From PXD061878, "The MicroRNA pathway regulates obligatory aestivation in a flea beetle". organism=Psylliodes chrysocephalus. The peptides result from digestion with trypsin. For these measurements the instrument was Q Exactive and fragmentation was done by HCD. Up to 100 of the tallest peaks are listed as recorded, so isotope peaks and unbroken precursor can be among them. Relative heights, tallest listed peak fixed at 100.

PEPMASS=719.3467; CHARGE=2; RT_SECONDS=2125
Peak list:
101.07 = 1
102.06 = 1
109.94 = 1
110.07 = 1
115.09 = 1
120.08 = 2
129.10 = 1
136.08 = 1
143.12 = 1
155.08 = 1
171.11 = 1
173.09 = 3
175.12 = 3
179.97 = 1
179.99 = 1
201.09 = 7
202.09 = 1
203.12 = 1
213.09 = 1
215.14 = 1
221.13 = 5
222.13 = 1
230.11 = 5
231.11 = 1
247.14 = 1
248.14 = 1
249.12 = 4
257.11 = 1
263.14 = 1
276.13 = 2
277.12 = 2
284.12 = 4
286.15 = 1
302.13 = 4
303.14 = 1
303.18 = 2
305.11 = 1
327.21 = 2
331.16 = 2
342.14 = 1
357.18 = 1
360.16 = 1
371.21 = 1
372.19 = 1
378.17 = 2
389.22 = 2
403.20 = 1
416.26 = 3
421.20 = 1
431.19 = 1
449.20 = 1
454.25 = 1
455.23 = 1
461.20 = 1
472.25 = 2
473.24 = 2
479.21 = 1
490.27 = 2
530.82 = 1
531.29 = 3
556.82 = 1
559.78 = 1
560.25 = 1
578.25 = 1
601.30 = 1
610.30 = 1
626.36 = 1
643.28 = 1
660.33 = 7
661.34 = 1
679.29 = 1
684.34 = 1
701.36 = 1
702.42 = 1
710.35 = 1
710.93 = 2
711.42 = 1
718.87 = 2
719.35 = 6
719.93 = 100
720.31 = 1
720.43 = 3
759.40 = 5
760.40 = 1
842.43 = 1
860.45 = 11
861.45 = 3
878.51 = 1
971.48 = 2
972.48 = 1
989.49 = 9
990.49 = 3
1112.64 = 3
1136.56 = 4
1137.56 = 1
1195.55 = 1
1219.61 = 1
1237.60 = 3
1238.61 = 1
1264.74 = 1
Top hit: AETFETVEDIQR, probability 99%
Modifications: none
Formula: C61H96N16O24
Precursor error: +0.4 ppm
Share of listed intensity explained: 39%
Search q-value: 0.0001
Residues whose order the peaks leave open: A1-E2
Marked peaks:
mz,ion
101.07,imm(Q)
102.06,imm(E)
120.08,imm(F)
173.09,a2
175.12,y1
201.09,b2
202.09,b2+i
221.13,int. TF-CO
222.13,int. TF-CO+i
231.11,int. TF-H2O
249.12,int. TF
277.12,int. FE
284.12,b3-H2O
286.15,y2-NH3
302.13,b3
303.14,b3+i
303.18,y2
357.18,int. DIQ
360.16,int. ETF-H2O
378.17,int. ETF
416.26,y3
449.20,b4
479.21,int. TFET
531.29,y4
559.78,y9-H2O(2+)
578.25,b5
610.30,y10-H2O(2+)
660.33,y5
679.29,b6
759.40,y6
760.40,y6+i
842.43,y7-H2O
860.45,y7
861.45,y7+i
971.48,y8-H2O
972.48,y8-H2O+i
989.49,y8
990.49,y8+i
1136.56,y9
1137.56,y9+i
1237.60,y10
1238.61,y10+i